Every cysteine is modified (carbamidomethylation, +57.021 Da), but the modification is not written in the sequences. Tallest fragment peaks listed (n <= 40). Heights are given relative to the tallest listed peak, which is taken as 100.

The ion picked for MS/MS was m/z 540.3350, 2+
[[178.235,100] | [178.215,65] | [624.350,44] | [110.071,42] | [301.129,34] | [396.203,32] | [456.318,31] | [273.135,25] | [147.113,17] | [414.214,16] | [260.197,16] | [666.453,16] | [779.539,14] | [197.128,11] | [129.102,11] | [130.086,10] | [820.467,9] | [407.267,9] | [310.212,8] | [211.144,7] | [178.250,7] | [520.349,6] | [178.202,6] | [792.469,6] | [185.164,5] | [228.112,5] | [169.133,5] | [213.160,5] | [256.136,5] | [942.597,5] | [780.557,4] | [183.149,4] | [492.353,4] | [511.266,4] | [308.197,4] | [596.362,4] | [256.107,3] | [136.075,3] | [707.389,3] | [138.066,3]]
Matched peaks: b5 624.350, Imm-H 110.071, b2 301.129, b3-18 396.203, y4 456.318, a2 273.135, y1 147.113, b3 414.214, y2 260.197, y6 666.453, y7 779.539, int PV 197.128, y1-18 129.102, y1-17 130.086, b7 820.467, int PLPV 407.267, int LPV 310.212, int LP 211.144, int PLPVI 520.349, int VI-28 185.164, int PV-28 169.133, int VI 213.160, b4(2+) 256.136, y8 942.597, int LP-28 183.149, b4 511.266, int PLP 308.197, Imm-Y 136.075
Possible identities:
  HYLPLPVIK [very high]
Monoisotopic mass: 1078.6539 Da; Precursor error: +1.4 ppm; Matched intensity: 65%; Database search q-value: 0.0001

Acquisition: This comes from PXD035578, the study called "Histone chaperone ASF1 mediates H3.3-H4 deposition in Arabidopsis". The sample was obtained from Arabidopsis thaliana. Experimental condition: strain: Col-0; method: IP-MS, 140 min gradient, Orbitrap. Proteolysis was carried out with trypsin. The experiment used HCD for fragmentation.